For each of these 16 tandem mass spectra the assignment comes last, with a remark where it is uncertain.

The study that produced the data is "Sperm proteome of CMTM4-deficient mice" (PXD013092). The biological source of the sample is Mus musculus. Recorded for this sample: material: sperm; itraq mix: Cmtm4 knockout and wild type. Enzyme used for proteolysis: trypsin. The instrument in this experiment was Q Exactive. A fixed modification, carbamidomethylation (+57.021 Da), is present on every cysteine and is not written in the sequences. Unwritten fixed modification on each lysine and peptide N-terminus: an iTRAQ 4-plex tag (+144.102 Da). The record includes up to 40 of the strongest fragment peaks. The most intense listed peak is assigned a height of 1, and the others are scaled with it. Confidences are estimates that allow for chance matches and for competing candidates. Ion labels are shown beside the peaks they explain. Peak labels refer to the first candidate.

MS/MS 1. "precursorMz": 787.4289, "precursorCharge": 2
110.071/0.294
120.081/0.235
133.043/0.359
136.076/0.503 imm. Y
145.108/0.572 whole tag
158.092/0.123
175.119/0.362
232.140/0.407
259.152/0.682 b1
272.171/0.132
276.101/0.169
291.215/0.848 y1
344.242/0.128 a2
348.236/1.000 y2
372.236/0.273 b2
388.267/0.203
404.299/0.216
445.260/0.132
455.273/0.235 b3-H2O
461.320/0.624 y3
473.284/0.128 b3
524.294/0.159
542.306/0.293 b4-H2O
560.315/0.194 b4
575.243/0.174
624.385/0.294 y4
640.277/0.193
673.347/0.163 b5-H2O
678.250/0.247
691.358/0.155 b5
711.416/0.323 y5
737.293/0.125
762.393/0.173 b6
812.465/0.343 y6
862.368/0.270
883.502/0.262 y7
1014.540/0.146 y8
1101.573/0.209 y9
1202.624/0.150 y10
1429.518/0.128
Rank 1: NLTSMATSYLGK [0.99]

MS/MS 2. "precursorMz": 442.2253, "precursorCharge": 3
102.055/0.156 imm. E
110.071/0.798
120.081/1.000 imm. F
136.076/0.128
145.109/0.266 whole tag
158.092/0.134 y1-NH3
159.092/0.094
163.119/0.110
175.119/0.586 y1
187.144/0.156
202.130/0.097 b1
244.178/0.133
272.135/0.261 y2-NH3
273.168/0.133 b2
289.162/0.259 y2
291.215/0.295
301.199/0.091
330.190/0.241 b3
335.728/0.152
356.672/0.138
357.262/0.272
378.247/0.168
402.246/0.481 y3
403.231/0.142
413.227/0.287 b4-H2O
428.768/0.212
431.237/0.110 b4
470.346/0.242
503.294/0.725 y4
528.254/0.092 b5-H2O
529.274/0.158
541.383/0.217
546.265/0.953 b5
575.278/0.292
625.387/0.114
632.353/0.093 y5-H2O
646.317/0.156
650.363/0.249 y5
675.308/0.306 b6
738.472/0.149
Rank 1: GAGTDEFTLNR [0.99]

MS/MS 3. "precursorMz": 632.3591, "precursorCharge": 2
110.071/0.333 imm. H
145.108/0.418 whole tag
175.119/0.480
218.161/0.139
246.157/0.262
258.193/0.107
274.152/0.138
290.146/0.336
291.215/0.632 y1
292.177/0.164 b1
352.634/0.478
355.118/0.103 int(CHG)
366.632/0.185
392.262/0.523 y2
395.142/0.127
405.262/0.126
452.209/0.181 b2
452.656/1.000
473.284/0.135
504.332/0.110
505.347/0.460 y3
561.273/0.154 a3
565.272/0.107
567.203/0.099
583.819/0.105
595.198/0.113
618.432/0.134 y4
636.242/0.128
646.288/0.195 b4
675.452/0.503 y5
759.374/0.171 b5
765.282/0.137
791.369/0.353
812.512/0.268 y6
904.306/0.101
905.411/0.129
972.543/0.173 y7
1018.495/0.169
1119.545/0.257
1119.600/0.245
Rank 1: FCHGILTK [0.99]

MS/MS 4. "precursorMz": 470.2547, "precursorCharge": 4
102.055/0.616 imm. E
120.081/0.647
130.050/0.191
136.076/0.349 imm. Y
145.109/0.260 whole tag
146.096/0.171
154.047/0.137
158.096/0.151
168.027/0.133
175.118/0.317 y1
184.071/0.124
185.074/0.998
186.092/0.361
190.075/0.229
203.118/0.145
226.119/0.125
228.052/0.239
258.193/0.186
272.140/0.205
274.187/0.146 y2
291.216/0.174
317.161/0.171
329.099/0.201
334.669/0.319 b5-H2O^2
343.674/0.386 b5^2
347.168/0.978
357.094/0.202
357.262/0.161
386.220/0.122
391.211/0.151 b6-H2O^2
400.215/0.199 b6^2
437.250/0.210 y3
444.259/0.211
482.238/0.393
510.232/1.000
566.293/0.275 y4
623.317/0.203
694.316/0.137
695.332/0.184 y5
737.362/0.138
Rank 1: MATHTLITGLEEYVR [0.99]

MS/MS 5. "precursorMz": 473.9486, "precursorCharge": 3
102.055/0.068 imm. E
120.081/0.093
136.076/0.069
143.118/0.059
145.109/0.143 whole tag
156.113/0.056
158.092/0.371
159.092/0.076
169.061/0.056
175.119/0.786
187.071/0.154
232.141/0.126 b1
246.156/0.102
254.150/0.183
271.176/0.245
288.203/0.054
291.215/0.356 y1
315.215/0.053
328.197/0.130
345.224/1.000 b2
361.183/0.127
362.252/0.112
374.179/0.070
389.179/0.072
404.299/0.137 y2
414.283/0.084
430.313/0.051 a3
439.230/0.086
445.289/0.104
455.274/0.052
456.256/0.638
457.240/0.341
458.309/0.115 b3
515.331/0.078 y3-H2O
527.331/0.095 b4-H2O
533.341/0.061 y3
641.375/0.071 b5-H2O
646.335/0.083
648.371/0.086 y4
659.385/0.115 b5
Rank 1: SLLSNLDEIK [0.99]

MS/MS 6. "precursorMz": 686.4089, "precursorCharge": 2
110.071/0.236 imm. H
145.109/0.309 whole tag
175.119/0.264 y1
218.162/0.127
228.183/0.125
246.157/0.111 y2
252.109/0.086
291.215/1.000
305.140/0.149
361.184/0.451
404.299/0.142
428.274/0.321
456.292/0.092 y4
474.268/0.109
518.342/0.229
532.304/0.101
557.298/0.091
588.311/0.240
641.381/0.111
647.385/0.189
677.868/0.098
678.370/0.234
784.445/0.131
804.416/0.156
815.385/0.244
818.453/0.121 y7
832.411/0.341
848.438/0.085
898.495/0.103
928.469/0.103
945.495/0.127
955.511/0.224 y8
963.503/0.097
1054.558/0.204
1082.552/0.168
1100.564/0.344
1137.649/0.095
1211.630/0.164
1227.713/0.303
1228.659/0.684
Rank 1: KHNFTPLAR [0.90]

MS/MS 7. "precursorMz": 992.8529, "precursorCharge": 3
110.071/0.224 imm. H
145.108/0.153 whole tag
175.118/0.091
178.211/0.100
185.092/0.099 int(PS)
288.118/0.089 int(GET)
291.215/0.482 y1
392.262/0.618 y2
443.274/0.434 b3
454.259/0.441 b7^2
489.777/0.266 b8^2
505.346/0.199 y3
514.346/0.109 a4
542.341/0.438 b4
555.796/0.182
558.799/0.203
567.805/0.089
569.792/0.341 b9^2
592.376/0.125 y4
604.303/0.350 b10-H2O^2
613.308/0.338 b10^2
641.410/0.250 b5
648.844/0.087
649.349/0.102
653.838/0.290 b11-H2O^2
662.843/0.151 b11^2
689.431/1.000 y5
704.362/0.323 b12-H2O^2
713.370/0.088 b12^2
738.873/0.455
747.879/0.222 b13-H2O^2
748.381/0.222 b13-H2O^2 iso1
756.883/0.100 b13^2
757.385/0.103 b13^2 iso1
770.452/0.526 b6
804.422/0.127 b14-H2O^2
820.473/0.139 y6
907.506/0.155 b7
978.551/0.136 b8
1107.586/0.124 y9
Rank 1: GLQVVEHACSVTSLMLGETMPSITK [0.99]

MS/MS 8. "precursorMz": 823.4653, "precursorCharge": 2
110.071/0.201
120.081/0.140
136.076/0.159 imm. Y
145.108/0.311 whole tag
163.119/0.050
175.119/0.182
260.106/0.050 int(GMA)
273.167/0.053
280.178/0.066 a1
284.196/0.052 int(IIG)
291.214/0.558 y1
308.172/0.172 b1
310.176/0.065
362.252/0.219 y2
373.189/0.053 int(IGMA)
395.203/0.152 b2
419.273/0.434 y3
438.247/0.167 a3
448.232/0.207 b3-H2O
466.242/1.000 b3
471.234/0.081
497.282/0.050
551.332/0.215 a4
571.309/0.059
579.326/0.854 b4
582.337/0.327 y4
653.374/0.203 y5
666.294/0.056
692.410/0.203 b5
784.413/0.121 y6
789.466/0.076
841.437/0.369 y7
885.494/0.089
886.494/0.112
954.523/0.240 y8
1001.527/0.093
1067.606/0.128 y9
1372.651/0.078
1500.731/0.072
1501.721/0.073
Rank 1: YSALIIGMAYGAK [0.99]

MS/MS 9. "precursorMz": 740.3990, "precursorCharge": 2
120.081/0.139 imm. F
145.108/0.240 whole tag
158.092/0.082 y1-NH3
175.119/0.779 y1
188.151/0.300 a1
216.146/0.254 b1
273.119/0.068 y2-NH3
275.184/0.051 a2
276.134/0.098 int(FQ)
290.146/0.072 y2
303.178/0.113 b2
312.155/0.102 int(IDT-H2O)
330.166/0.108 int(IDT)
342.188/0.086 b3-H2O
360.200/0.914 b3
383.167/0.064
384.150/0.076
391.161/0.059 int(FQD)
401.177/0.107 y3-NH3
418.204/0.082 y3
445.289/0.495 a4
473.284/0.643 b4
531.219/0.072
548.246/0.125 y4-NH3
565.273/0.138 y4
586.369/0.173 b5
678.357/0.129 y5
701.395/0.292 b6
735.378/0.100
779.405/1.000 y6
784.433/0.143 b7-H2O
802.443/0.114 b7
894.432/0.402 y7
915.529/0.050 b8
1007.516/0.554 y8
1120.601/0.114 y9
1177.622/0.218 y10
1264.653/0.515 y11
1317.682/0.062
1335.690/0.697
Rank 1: ASGIIDTLFQDR [0.99]

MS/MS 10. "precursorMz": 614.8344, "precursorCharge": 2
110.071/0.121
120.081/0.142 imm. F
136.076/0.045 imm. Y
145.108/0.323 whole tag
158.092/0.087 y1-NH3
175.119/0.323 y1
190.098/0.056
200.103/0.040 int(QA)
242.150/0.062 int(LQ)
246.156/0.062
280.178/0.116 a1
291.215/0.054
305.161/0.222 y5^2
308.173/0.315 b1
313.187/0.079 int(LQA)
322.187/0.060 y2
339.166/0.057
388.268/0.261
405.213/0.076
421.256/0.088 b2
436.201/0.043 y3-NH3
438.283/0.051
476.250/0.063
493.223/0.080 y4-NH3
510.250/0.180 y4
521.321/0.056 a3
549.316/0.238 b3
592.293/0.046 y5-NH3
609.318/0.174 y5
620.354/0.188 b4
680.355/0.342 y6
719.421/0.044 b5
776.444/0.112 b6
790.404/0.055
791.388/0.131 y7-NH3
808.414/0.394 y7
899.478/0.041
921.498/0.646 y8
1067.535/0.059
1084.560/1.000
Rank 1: YLQAVGMFR [0.99]

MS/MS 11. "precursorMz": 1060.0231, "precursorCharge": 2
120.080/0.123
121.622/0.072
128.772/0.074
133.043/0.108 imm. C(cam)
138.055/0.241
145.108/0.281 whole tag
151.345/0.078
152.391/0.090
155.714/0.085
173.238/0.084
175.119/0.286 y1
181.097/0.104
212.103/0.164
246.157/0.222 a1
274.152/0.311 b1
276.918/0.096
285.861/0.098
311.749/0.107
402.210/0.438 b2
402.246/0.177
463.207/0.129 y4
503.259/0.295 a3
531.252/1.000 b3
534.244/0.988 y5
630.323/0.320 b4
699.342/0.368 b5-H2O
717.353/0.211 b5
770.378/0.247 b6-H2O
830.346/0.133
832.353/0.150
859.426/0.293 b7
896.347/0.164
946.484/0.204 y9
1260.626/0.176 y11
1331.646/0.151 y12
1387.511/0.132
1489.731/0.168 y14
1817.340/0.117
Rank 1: EQEVSAAWQALLDACAGR [0.99]

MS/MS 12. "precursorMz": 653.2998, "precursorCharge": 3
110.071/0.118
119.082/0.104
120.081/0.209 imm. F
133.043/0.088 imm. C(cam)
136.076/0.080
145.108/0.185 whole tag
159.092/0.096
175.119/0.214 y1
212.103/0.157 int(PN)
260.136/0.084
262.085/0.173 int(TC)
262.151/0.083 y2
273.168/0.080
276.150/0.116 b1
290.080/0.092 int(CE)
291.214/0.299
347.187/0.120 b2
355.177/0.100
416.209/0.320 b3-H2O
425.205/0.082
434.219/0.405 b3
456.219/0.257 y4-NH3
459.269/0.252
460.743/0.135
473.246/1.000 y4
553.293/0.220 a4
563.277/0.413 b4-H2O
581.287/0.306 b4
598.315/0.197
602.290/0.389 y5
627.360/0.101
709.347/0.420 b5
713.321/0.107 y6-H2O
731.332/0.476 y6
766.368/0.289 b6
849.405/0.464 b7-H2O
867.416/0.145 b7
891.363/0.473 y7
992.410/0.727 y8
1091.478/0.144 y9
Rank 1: MASFQGTVTCEEPNSR [0.99]

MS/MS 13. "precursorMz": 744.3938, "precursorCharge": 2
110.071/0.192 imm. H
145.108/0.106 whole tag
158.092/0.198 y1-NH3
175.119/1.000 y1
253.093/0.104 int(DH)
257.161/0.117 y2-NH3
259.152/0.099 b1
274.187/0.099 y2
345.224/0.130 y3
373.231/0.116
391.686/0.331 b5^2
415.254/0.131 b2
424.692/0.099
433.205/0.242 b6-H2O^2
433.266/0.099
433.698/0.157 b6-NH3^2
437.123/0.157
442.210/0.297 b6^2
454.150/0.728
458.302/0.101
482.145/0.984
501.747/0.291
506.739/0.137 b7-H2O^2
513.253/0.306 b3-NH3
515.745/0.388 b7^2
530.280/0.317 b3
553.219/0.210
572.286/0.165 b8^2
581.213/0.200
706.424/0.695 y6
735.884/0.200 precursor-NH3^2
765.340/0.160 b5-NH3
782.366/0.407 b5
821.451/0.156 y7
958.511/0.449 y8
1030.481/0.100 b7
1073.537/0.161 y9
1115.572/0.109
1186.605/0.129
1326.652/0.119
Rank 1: NRDHDTFLAVR [0.99]

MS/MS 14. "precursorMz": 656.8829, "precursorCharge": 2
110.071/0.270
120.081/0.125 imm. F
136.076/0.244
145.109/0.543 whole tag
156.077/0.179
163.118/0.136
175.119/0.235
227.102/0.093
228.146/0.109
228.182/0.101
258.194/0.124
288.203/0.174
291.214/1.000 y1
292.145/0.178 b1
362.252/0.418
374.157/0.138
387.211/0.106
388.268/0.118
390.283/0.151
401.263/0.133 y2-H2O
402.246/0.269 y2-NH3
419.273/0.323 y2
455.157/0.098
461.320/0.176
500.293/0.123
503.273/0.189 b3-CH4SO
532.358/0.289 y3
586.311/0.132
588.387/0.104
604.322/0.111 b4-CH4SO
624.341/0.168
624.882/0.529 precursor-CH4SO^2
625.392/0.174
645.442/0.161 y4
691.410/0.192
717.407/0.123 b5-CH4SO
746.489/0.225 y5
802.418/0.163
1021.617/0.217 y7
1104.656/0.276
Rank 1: M[+15.9949]FQTLIQK [0.99]

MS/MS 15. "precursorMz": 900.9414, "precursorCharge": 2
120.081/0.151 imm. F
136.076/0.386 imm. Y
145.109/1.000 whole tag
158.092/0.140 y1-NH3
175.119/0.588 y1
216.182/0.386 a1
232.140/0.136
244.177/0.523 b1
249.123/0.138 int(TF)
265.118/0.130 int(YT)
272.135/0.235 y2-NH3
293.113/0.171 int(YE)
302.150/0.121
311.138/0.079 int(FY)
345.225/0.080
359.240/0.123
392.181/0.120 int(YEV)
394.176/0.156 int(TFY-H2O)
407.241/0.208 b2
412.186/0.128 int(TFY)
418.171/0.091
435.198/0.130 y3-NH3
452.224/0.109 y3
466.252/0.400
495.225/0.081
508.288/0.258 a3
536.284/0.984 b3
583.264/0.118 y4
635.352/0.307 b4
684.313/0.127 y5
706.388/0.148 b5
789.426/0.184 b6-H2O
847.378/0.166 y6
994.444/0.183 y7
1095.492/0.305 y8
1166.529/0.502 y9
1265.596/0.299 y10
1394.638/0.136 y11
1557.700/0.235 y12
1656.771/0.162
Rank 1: VYEVATFYTMYNR [0.99]

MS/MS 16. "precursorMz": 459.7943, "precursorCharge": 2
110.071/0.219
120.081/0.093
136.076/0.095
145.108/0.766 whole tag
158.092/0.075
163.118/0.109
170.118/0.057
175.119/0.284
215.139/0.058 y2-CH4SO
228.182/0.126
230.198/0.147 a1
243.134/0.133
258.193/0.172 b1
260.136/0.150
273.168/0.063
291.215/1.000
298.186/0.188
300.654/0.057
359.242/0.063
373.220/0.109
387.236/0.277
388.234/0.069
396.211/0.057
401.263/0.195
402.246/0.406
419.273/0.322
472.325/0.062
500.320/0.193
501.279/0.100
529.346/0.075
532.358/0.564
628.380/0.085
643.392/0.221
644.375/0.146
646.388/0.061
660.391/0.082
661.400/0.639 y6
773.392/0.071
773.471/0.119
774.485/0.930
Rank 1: LLGVLM[+15.9949]L [0.40] or LMLGALR via the M+1 peak [0.15]
The evidence is split between these peptides.